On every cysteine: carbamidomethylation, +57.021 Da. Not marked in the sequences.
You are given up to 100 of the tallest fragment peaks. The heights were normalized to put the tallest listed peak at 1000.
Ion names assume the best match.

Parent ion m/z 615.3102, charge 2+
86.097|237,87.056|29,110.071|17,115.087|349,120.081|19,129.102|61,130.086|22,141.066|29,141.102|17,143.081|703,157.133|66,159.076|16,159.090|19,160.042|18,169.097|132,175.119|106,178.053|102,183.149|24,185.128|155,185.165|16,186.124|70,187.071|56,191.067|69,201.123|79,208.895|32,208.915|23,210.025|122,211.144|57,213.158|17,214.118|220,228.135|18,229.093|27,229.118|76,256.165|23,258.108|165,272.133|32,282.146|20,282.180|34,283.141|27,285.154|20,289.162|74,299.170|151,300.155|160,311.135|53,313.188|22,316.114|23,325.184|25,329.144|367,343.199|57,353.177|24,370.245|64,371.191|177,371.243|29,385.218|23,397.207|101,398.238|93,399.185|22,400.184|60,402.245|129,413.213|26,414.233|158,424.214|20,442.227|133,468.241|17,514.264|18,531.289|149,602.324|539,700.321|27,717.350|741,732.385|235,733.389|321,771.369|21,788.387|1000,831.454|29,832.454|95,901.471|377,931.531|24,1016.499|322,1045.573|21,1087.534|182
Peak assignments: y1 175.12, y2 289.16, y3 402.25, y4 531.29, y5 602.32, y6 717.35, y7 788.39, y8 901.47, y9 1016.50, y10 1087.53, b2 143.08, b3 214.12, b4 329.14, b5 442.23, y2-17 272.13, y3-17 385.22, y4-17 514.26, y6-17 700.32, b4-18 311.14, b5-18 424.21, a2 115.09, a3 186.12, a5 414.23, internal LA-28 157.13, internal AD-28 159.08, internal LA 185.13, internal AD 187.07, internal DL-28 201.12, internal IN 228.14, internal DL 229.12, internal AAD 258.11, internal ADL 300.16, internal DAE 316.11, internal AADL 371.19, L/I immonium 86.10, N immonium 87.06
Top hit: AAADLADAEINR
Certainty: confident, 99%
PTMs: none | Molecular formula: C50H84N16O20 | Theoretical neutral mass: 1228.6048 Da | Intensity explained: 75% | Cleavages seen: 10 of 11 | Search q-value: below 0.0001 | Organism: Amycolatopsis mediterranei

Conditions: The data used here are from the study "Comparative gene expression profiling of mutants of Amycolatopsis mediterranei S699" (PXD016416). Organism(s): Amycolatopsis mediterranei S699. Protein digestion was performed with trypsin. The mass spectrometer used for acquisition was Q Exactive.